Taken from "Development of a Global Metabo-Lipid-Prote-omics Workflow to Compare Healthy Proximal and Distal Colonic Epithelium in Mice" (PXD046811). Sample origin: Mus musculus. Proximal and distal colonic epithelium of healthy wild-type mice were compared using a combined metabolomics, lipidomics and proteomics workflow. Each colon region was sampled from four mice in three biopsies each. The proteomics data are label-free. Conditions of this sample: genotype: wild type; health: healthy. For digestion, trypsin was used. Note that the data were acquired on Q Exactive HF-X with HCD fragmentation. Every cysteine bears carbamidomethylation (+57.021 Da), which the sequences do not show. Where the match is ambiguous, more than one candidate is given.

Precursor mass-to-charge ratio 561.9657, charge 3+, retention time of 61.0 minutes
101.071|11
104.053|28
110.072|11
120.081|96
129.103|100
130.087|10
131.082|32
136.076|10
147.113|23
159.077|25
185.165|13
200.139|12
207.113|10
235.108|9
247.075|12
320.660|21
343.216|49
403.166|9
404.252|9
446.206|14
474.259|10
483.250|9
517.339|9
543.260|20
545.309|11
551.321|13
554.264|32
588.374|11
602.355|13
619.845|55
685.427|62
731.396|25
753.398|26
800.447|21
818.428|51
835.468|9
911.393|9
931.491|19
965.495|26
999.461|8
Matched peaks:
147.113: y1 +K
404.252: y3 +KE
517.339: y4 +L
588.374: y5 +A
685.427: y6 +P
343.216: y6^2
800.447: y7 +D
931.491: y8 +M
619.845: y11^2 +PPL
200.139: b2 +AK
446.206: b4 +DM
543.260: b5 +P
320.660: b6^2 +P
753.398: b7 +L
999.461: b9 +MD
129.103: y1-18
130.087: y1-17
247.075: internal DM
554.264: internal PPLMD
104.053: imm(M)
Call: AKDMPPLMDPALKEK (confident)
PTMs: none; Elemental formula: C74H126N18O22S2; Monoisotopic mass: 1682.8735 Da; Mass error: +1.0 ppm; Explained intensity: 57%; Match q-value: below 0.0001; Protein match: Glutathione S-transferase theta-3 (Gstt3, Q99L20); Species: Mus musculus